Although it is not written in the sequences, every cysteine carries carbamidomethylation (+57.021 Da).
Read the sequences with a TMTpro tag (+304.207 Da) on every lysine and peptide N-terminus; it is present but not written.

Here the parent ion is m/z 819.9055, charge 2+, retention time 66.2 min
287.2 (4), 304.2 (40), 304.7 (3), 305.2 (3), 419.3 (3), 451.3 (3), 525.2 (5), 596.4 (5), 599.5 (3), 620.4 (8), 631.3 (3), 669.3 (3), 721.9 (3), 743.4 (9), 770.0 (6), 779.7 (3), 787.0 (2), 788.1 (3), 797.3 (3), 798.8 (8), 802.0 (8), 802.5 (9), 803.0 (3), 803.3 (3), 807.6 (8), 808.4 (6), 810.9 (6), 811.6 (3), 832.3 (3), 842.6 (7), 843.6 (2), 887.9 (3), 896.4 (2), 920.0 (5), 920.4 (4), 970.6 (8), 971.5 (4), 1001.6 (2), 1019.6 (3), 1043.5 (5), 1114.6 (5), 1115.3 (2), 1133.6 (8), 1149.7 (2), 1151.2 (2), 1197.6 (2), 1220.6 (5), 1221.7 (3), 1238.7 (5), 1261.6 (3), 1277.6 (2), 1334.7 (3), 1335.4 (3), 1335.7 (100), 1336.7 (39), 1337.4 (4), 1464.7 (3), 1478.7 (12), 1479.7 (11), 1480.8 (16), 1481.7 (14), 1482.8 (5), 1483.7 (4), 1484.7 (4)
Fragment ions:
| m/z | ion |
|---|---|
| 304.2 | y2 +ER |
| 419.3 | y3 +N(+0.98) |
| 669.3 | y5 +YS |
| 797.3 | y6 +Q |
| 896.4 | y7 +V |
| 1043.5 | y8 +F |
| 1114.6 | y9 +A |
| 1277.6 | y10 +Y |
| 525.2 | b2 +GY |
| 596.4 | b3 +A |
| 743.4 | b4 +F |
| 842.6 | b5 +V |
| 970.6 | b6 +Q |
| 1133.6 | b7 +Y |
| 1220.6 | b8 +S |
| 1335.7 | b9 +N(+0.98) |
| 1464.7 | b10 +E |
| 287.2 | y2-NH3 |
| 843.6 | b5 M+1 |
| 971.5 | b6 M+1 |
| 1221.7 | b8 M+1 |
| 1336.7 | b9 M+1 |
Call: GYAFVQYSN(+0.98)ER - 99%
Molecular formula: C68[13C]7H108N16[15N]2O23; Monoisotopic mass: 1637.8010 Da; Precursor error: -2.8 ppm; Matched intensity: 56%; Backbone bonds with an ion: 10 of 10; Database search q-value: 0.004; Order not shown by the fragments: none

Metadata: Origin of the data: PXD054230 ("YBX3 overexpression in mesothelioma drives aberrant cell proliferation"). In terms of species, the sample is from Homo sapiens. Sample details: material: cultured cells; extract: OOPS interface (RNA-bound proteins); mixed conditions: mesothelioma patient-derived cell lines 7T, 8T, 13T and healthy primary control cells. Proteins were cut into peptides with trypsin. Recorded with CID fragmentation (instrument: Orbitrap Fusion Lumos). Fragment tolerance: 0.5 m/z.